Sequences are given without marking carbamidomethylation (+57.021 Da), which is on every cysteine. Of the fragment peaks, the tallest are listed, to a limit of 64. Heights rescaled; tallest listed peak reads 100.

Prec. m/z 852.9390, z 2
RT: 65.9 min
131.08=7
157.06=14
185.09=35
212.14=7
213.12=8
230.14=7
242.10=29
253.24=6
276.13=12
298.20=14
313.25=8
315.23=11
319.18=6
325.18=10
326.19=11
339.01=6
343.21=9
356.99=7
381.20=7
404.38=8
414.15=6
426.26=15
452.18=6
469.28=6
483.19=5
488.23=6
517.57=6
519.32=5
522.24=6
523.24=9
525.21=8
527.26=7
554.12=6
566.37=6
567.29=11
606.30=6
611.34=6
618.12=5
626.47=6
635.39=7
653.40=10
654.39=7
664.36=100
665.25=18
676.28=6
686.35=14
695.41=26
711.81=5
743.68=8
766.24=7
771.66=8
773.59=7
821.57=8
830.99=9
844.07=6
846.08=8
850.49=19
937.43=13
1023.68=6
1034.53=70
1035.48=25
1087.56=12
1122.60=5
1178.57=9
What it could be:
1. LALQTGSPSWPYQTR (50%)
2. IALQTGSPSWPYQTR (50%)
Precursor neutral mass: 1703.863 Da
Fragment ions (best match):
276.13 → y2
404.38 → y3
664.36 → y5
850.49 → y6
937.43 → y7
469.28 → y7 2+
1034.53 → y8
1178.57 → y10
185.09 → b2
298.20 → b3
426.26 → b4
527.26 → b5
695.41 → y12-H2O 2+
566.37 → b6-H2O
653.40 → b7-H2O
157.06 → y1-H2O or a2
567.29 → y4 or b6-NH3
844.07 → parent-H2O 2+
665.25 → y5 M+1
1035.48 → y8 M+1

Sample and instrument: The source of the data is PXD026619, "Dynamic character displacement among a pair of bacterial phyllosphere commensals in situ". The study covers Rhizobium sp. Leaf68 and Sphingomonas sp. Leaf257. The protease used was trypsin. Instrument: Orbitrap Fusion; fragmentation: HCD. The fragment scans are low resolution (about ±0.5 m/z).